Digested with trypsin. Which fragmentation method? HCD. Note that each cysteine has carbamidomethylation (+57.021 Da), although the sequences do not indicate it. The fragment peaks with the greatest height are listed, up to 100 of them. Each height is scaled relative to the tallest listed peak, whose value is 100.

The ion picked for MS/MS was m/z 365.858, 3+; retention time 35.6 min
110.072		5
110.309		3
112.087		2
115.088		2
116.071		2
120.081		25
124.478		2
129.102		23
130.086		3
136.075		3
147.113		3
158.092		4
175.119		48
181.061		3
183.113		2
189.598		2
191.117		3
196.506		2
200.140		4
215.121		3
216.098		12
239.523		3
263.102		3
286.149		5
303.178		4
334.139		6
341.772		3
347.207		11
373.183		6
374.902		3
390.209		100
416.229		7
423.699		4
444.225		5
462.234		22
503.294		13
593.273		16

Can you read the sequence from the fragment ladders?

Precursor m/z 365.858 at 3+ works out to 1094.552 Da neutral mass.

y series, C-terminal residue first, counted from water plus a proton (19.018):
y1 175.119: +156.101 = R
y2 303.178: +128.059 = Q
y3 390.209: +87.031 = S
y4 503.294: +113.085 = L/I
From the final y ion to the whole peptide (MH+): 592.27 = unidentified residues

Start at 1.007 (a proton) and follow the b series from the N-terminus:
b2 200.140: +199.133 = perhaps A + K (order unknown)
b3 347.207: +147.067 = F
b4 462.234: +115.027 = D
b5 593.273: +131.039 = M

From these steps alone: [gap 199.133]FDMLSQR. Any L could be I.

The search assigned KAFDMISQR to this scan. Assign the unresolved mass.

The gap of 199.133 is KA, calculated 199.132.
The whole peptide comes to 1094.554 Da, against 1094.552 measured.

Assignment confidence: very strong
Fragment assignments: imm(R-NH3) = 112.087, imm(F) = 120.081, y1-NH3 = 158.092, y1 = 175.119, b2-NH3 = 183.113, b2 = 200.140, internal SQ = 216.098, internal FD = 263.102, y2-NH3 = 286.149, y2 = 303.178, internal AFD = 334.139, b3 = 347.207, y3-NH3 = 373.183, y3 = 390.209, b4-H2O = 444.225, b4 = 462.234, y4 = 503.294, b5 = 593.273